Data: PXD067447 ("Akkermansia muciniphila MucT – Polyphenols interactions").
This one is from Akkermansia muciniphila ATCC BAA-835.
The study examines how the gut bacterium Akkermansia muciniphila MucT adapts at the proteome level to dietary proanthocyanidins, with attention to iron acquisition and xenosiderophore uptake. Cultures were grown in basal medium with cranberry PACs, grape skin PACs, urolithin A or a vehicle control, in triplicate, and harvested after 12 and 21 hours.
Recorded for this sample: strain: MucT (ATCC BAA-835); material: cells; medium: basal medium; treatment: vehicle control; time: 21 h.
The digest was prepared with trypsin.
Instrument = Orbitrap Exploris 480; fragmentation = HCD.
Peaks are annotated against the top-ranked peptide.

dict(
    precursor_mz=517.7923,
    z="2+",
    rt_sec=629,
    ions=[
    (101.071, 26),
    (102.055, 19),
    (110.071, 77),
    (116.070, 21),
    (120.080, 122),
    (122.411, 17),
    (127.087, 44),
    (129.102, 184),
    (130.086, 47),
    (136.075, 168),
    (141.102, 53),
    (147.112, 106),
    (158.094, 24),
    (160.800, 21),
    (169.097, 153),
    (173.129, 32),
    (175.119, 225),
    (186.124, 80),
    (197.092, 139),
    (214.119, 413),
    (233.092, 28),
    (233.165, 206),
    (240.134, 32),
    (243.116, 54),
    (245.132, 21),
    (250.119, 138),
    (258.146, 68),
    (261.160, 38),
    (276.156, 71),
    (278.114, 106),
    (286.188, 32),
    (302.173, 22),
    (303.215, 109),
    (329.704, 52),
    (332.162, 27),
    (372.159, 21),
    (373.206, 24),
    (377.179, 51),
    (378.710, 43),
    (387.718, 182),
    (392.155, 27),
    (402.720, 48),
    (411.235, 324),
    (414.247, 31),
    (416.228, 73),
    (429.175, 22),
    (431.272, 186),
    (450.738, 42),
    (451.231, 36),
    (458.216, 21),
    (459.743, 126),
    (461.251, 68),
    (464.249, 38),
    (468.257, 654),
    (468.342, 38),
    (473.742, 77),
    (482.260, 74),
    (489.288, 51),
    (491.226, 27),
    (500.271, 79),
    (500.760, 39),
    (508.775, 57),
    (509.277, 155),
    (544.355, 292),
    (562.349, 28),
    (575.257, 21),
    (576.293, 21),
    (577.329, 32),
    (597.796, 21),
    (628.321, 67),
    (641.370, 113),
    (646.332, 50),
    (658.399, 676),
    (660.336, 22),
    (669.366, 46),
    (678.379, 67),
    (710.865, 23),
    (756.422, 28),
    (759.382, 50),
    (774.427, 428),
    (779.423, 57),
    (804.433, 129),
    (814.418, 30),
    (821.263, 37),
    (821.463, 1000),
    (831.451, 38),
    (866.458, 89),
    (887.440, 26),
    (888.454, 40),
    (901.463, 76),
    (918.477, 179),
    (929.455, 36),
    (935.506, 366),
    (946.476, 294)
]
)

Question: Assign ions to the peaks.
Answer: 175.119 is y1 +R, 303.215 is y2 +K, 431.272 is y3 +Q, 544.355 is y4 +L, 658.399 is y5 +N, 329.704 is y5(2+), 821.463 is y6 +Y, 411.235 is y6(2+), 935.506 is y7 +N, 468.257 is y7(2+), 214.119 is b2 +VN, 377.179 is b3 +Y, 491.226 is b4 +N, 158.094 is y1-NH3, 286.188 is y2-NH3, 414.247 is y3-NH3, 641.370 is y5-NH3, 804.433 is y6-NH3, 402.720 is y6-NH3(2+), 918.477 is y7-NH3, 459.743 is y7-NH3(2+), 197.092 is b2-NH3, 186.124 is a2, 509.277 is precursor-NH3(2+), 250.119 is internal NY-CO, 278.114 is internal NY, 392.155 is internal NYN, 101.071 is immonium Q, 136.075 is immonium Y

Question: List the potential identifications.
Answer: VNYNLQKR
Est. probability: 99%
Further peaks fit a co-eluting peptide: APSTTITTSR [z=2] - 169.097 is b2, 464.249 is y4, 577.329 is y5, 678.379 is y6, 779.423 is y7, 866.458 is y8